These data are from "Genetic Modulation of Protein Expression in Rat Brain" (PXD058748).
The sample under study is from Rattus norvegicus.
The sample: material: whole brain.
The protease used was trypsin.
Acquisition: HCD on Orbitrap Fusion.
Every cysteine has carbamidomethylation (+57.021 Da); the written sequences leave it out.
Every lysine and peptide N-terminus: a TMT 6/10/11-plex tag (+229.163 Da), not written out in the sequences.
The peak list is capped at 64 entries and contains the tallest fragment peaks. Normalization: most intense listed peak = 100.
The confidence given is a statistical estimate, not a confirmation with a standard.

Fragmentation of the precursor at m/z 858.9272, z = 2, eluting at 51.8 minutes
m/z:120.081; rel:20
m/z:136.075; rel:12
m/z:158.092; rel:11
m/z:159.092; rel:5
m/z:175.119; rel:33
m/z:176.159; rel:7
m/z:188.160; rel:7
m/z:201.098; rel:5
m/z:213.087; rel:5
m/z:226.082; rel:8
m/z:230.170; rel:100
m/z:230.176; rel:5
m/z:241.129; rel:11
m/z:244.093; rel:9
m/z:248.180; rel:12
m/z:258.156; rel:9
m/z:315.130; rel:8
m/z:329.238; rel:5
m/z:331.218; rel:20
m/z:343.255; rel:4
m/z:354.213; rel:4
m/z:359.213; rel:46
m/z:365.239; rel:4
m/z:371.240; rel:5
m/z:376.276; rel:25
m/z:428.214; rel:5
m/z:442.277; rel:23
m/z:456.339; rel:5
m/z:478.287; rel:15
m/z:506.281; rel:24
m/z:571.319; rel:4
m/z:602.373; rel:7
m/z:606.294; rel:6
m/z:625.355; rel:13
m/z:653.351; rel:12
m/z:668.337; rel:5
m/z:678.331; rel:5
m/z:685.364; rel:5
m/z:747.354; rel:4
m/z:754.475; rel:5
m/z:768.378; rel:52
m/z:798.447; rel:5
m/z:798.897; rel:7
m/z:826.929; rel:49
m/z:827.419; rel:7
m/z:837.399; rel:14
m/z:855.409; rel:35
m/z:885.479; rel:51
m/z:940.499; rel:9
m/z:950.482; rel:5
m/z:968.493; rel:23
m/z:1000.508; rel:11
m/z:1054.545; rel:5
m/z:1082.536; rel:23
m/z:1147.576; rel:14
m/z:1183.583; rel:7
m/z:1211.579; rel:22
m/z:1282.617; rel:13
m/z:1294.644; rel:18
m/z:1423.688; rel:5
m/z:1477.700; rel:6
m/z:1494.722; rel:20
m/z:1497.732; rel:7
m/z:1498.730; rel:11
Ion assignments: 175.119: y1 +R, 606.294: y10^2, 359.213: b1 +E, 506.281: b2 +F, 653.351: b3 +F, 768.378: b4 +D, 855.409: b5 +S, 968.493: b6 +L, 1082.536: b7 +N, 1211.579: b8 +E, 1282.617: b9 +A, 158.092: y1-17, 258.156: y2-64, 371.240: y3-64, 442.277: y4-64, 571.319: y5-64, 685.364: y6-64, 798.447: y7-64, 885.479: y8-64, 1000.508: y9-64, 1147.576: y10-64, 1294.644: y11-64, 837.399: b5-18, 950.482: b6-18, 331.218: a1, 478.287: a2, 625.355: a3, 827.419: a5, 940.499: a6, 1054.545: a7, 1183.583: a8, 826.929: prec-64^2, 226.082: int NE-18, 244.093: int NE, 315.130: int NEA, 428.214: int LNEA, 120.081: Imm-F, 230.170: intact tag
Peptide call: EFFDSLNEAIM[+15.9949]R - very high
PTMs: oxidation on M11
Chemical formula: C73[13C]4H118N17[15N]O24S
Monoisotopic mass: 1715.8392 Da
Precursor mass error: +0.4 ppm
From protein: Excitatory amino acid transporter 1 (Slc1a3, P24942)
Position in protein: 269-280
Neutral mass: 1715.840 Da
Residues whose order the peaks leave open: I10-M11